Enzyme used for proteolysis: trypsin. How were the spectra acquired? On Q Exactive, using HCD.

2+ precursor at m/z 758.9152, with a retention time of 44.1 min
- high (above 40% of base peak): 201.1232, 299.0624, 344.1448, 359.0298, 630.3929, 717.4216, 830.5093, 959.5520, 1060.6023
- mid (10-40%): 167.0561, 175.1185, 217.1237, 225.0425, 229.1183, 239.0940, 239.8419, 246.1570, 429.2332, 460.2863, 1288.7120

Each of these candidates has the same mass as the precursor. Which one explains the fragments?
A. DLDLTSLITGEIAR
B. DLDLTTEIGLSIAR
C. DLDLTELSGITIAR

C - DLDLTELSGITIAR. How many b and y ions match? 7 for A, 7 for B and 11 for C.

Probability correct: 0.99
Ions assigned:
175.1185 y1
246.1570 y2
460.2863 y4
630.3929 y6
717.4216 y7
830.5093 y8
959.5520 y9
1060.6023 y10
1288.7120 y12
229.1183 b2
344.1448 b3
201.1232 a2